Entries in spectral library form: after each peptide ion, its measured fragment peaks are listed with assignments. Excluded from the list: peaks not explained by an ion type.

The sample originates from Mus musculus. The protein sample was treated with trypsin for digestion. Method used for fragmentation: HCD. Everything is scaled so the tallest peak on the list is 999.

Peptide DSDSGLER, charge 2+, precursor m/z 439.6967
BEGIN PEAKS
{143.117, 136} = internal-GL-CO
{171.112, 52} = internal-GL
{175.071, 600} = a2
{175.119, 326} = y1
{185.057, 250} = b2-H2O
{203.066, 208} = b2
{258.147, 52} = internal-SGL
{287.136, 87} = y2-NH3
{300.082, 84} = b3-H2O
{304.161, 88} = y2
{318.092, 58} = b3
{417.247, 141} = y3
{457.240, 57} = y4-NH3
{474.267, 536} = y4
{543.290, 87} = y5-H2O
{561.300, 999} = y5
{658.318, 147} = y6-H2O
{676.325, 706} = y6
{763.366, 81} = y7
END PEAKS
P(correct): 0.99

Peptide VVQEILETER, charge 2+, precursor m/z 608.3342
BEGIN PEAKS
{534.250, 758} = y4
{647.340, 555} = y5
{760.429, 748} = y6
{889.455, 731} = y7
{1017.523, 999} = y8
END PEAKS
P(correct): 0.99